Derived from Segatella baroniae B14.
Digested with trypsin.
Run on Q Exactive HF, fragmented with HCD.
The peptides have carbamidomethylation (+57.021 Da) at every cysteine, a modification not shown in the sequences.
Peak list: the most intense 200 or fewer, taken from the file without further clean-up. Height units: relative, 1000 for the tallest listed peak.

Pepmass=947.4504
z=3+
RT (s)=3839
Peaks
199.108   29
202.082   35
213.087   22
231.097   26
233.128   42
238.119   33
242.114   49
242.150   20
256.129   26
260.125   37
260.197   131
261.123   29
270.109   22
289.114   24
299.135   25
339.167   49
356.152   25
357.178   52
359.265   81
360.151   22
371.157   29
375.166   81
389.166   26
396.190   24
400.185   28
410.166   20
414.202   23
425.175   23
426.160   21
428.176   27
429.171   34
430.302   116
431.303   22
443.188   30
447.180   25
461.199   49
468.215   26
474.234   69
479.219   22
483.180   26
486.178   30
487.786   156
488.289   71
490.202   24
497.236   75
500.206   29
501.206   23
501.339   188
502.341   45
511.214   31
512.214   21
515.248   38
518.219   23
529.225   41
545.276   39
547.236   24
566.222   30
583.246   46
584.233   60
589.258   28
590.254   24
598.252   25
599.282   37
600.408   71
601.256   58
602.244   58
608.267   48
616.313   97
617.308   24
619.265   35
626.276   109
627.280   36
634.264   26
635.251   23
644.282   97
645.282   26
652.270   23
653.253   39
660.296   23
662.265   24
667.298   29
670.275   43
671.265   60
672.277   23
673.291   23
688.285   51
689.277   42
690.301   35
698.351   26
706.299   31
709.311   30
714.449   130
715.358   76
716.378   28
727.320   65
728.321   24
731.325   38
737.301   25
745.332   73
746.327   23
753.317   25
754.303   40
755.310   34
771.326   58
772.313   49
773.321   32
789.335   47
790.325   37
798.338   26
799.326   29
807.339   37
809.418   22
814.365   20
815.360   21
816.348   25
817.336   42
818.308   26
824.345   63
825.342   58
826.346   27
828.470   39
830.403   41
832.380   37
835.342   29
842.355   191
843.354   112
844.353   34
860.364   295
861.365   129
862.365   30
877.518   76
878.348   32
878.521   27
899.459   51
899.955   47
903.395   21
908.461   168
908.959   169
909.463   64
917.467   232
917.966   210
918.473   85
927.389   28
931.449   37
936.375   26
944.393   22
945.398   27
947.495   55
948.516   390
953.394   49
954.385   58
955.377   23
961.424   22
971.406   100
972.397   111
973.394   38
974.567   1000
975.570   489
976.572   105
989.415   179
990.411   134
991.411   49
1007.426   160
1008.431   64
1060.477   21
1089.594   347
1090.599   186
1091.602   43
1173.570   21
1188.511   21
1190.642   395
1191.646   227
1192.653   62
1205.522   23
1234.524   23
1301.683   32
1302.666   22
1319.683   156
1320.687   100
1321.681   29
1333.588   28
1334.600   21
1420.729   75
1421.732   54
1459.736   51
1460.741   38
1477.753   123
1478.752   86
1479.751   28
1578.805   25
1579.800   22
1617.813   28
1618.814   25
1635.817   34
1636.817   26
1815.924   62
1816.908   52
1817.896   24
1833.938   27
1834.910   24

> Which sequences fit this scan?
TASNSGTSTAEPTGTGTETDPYNVAAVLK - firm

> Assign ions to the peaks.
199.108,internal PT
202.082,internal SN
213.087,internal DP
231.097,internal TE
233.128,internal PY-CO
238.119,internal PTG-H2O
242.114,b3-H2O
242.150,internal VAA
256.129,internal PTG
260.125,b3
260.197,y2
261.123,internal PY
289.114,internal SNS
357.178,internal PTGT
359.265,y3
360.151,internal ASNS
375.166,internal PYN
389.166,internal STAE
430.302,y4
431.303,y4+i
443.188,b5-H2O
461.199,b5
474.234,internal PYNV
487.786,y9²⁺
488.289,y9²⁺+i
500.206,b6-H2O
501.339,y5
502.341,y5+i
515.248,internal PTGTGT
518.219,b6
600.408,y6
601.256,b7-H2O
602.244,b7-NH3
619.265,b7
688.285,b8-H2O
689.277,b8-NH3
706.299,b8
714.449,y7
789.335,b9-H2O
790.325,b9-NH3
877.518,y8
878.521,y8+i
908.461,y18-H2O²⁺
908.959,y18-H2O²⁺+i
909.463,y18-H2O²⁺+2i
917.467,y18²⁺
917.966,y18²⁺+i
918.473,y18²⁺+2i
974.567,y9
975.570,y9+i
976.572,y9+2i
989.415,b11-H2O
990.411,b11-H2O+i
991.411,b11-H2O+2i
1007.426,b11
1008.431,b11+i
1089.594,y10
1090.599,y10+i
1091.602,y10+2i
1190.642,y11
1191.646,y11+i
1192.653,y11+2i
1205.522,b13
1301.683,y12-H2O
1302.666,y12-NH3
1319.683,y12
1320.687,y12+i
1321.681,y12+2i
1420.729,y13
1421.732,y13+i
1459.736,y14-H2O
1460.741,y14-H2O+i
1477.753,y14
1478.752,y14+i
1479.751,y14+2i
1578.805,y15
1579.800,y15+i
1617.813,y16-H2O
1618.814,y16-H2O+i
1635.817,y16
1636.817,y16+i
1815.924,y18-H2O

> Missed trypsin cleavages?
No site was missed.

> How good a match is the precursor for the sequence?
The calculated m/z is 947.4526, so the error is -2.3 ppm.

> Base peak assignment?
m/z 974.567 is identified as y9, representing the last 9 residues (PYNVAAVLK), charge 1+.